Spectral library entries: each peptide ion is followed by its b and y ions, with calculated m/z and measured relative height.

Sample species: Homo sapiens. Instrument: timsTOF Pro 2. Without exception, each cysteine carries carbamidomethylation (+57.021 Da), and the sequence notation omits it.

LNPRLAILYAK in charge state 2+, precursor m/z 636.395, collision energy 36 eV
218.150 [149] <y2>
228.134 [76] <b2>
381.213 [194] <y3>
481.288 [272] <b4>
494.297 [396] <y4>
594.372 [173] <b5>
607.381 [200] <y5>
665.409 [437] <b6>
678.419 [61] <y6>
778.493 [999] <b7>
791.503 [194] <y7>
891.577 [557] <b8>
947.604 [81] <y8>
1044.656 [126] <y9>
1054.641 [741] <b9>
1125.678 [634] <b10>
1158.699 [102] <y10>

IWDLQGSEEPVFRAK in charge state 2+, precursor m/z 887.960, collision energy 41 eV
300.171 [523] <b2>
374.251 [809] <y3>
415.198 [999] <b3>
528.282 [674] <b4>
620.388 [706] <y5>
656.340 [468] <b5>
713.362 [943] <b6>
717.441 [579] <y6>
846.483 [587] <y7>
975.526 [539] <y8>
1058.479 [833] <b9>
1062.558 [278] <y9>
1119.579 [516] <y10>
1247.638 [484] <y11>
1557.770 [595] <b13>

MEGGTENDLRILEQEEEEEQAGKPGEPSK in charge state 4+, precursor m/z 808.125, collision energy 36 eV
261.090 [915] <b2>
318.112 [584] <b3>
331.198 [764] <y3>
375.133 [523] <b4>
400.219 [999] <y8^2>
435.738 [716] <y9^2>
476.181 [626] <b5>
499.767 [885] <y10^2>
517.262 [698] <y5>
614.314 [873] <y6>
628.810 [608] <y12^2>
665.327 [626] <b12^2>
693.331 [650] <y13^2>
742.409 [277] <y7>
757.852 [764] <y14^2>
793.878 [578] <b14^2>
799.431 [620] <y8>
822.373 [656] <y15^2>
834.293 [590] <b8>
870.468 [626] <y9>
886.403 [548] <y16^2>
950.924 [548] <y17^2>
987.441 [566] <b17^2>
998.527 [301] <y10>
1051.963 [451] <b18^2>
1127.569 [253] <y11>
1198.601 [241] <y21^2>
1256.114 [518] <y22^2>
1256.612 [307] <y12>
1313.136 [271] <y23^2>
1385.627 [156] <b25^2>
1456.691 [343] <y26^2>

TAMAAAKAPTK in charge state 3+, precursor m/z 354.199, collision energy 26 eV
248.160 [475] <y2>
308.195 [490] <y6^2>
343.713 [437] <y7^2>
345.213 [350] <y3>
375.170 [201] <b4>
416.250 [425] <y4>
444.752 [403] <y9^2>
544.345 [315] <y5>
615.382 [999] <y6>
686.420 [414] <y7>
757.457 [444] <y8>
888.497 [273] <y9>

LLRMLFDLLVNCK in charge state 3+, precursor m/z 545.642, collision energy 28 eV
383.277 [534] <b3>
445.252 [999] <b7^2>
520.255 [726] <y4>
558.336 [552] <b9^2>
627.401 [540] <b5>
633.339 [211] <y5>
746.423 [366] <y6>
774.469 [161] <b6>
861.450 [434] <y7>
889.496 [316] <b7>
1002.581 [509] <b8>

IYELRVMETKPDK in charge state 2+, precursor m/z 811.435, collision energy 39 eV
262.140 [999] <y2>
359.193 [757] <y3>
406.197 [818] <b3>
487.287 [530] <y4>
588.335 [833] <y5>
717.378 [575] <y6>
774.451 [439] <b6>
848.418 [575] <y7>
905.491 [696] <b7>
1034.534 [401] <b8>
1263.677 [303] <b10>

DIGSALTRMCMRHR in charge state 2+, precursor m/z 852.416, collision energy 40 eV
286.140 [999] <b3>
444.209 [429] <b5>
557.293 [314] <b6>
658.341 [242] <b7>
759.350 [360] <y5>
1046.492 [239] <y7>
1147.539 [422] <y8>

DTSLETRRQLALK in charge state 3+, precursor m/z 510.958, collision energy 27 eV
217.082 [49] <b2>
260.197 [56] <y2>
304.114 [58] <b3>
331.234 [81] <y3>
364.742 [61] <y6^2>
444.318 [25] <y4>
480.249 [47] <b8^2>
493.317 [143] <y8^2>
544.278 [41] <b9^2>
546.241 [40] <b5>
557.838 [47] <y9^2>
572.377 [67] <y5>
600.820 [119] <b10^2>
614.380 [176] <y10^2>
636.339 [234] <b11^2>
657.896 [999] <y11^2>
692.881 [340] <b12^2>
708.420 [236] <y12^2>
728.478 [19] <y6>
803.389 [49] <b7>
959.490 [4] <b8>

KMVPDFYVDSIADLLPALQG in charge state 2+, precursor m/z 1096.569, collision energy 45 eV
485.272 [556] <y5>
571.291 [646] <b5>
598.356 [999] <y6>
718.359 [263] <b6>
897.504 [376] <y9>
1097.620 [458] <y11>
1295.634 [383] <b11>
1481.698 [691] <b13>